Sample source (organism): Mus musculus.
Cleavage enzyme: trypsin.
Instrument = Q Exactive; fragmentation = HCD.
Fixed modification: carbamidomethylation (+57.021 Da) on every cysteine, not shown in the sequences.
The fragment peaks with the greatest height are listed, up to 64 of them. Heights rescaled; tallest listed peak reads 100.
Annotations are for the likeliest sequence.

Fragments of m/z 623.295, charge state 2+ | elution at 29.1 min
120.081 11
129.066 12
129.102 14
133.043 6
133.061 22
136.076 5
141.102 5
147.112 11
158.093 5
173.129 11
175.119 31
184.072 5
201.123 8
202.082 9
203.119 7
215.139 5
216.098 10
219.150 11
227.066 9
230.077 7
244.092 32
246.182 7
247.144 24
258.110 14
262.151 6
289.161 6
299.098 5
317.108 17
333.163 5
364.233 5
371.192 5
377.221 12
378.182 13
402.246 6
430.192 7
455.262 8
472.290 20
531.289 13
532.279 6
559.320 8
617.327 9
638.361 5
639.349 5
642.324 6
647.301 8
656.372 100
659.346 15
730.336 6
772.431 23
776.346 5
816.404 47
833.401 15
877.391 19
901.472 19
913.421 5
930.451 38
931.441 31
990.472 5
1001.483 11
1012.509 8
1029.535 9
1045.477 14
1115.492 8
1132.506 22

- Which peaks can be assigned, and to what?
  175.119 (y1); 262.151 (y2); 472.290 (y4); 559.320 (y5); 656.372 (y6); 816.404 (y7); 1045.477 (y9); 1132.506 (y10); 201.123 (b2); 430.192 (b4); 158.093 (y1-NH3); 455.262 (y4-NH3); 638.361 (y6-H2O); 639.349 (y6-NH3); 913.421 (y8-H2O); 173.129 (a2); 299.098 (SND-H2O internal); 317.108 (SND internal); 133.043 (imm(C(cam)))

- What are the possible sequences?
  ISNDCPSPLSR
Estimated probability: 99%

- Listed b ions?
  b2 and b4.